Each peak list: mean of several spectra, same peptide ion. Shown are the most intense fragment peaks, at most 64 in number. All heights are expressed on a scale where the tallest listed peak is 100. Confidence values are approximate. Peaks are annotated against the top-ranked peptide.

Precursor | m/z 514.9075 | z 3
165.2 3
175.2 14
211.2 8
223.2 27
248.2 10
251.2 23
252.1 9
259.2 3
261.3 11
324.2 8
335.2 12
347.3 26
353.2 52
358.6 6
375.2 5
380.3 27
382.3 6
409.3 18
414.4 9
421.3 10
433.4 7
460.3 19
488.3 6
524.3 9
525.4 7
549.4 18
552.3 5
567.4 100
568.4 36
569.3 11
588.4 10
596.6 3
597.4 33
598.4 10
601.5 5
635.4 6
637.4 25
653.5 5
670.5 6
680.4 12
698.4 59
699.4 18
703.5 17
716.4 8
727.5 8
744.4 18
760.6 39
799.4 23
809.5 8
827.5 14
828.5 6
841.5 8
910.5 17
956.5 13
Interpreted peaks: 567.4 (y_5) | 698.4 (y_6) | 353.2 (b_3) | 568.4 (y_5 isotope) | 597.4 (b_5) | 799.4 (y_7) | 744.4 (b_6) | 549.4 (y_5-H2O) | 699.4 (y_6 isotope) | 409.3 (y_3) | 827.5 (b_7-H2O) | 335.2 (b_3-H2O) | 680.4 (y_6-H2O) | 598.4 (b_5 isotope) | 414.4 (b_7-H2O++) | 727.5 (b_6-NH3)
Peptide call: TNHIMFTMGTDFK (high)
PTMs: none | Elemental formula: C68H103N17O20S2 | Share of listed intensity explained: 50% | Order not shown by the fragments: T1-H3, I4-M5, G9-T10, D11-K13

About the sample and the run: Species of origin: Zea mays. The spectra were recorded with HCD fragmentation. MS2 resolution: low (0.5 m/z tolerance).